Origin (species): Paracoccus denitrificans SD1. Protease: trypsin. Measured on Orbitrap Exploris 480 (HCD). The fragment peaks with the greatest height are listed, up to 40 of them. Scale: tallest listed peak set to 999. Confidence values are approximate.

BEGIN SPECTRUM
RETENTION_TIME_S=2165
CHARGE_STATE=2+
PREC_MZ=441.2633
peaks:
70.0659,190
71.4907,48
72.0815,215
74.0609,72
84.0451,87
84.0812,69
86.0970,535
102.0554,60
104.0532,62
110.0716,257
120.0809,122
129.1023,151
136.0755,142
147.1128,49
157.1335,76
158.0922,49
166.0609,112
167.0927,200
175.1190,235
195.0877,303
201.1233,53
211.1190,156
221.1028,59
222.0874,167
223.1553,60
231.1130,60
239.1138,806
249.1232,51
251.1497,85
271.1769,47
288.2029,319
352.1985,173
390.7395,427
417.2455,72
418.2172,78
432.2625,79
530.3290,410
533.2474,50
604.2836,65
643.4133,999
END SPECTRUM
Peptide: THLLELR
Match confidence: very strong
Mass error: -1.1 ppm
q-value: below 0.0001
Species: Paracoccus denitrificans
Matched peaks:
  643.4133 y5
  239.1138 b2
  86.0970 Imm-L/I
  390.7395 y6²⁺
  530.3290 y4
  288.2029 y2
  110.0716 Imm-H
  175.1190 y1
  352.1985 b3
  211.1190 a2
  84.0451 Imm-E-H2O
  251.1497 internal-HL
  432.2625 prec-H2O²⁺
  417.2455 y3
  74.0609 a1
  223.1553 internal-HL-CO
  102.0554 Imm-E
  221.1028 b2-H2O
  158.0922 y1-NH3
  271.1769 y2-NH3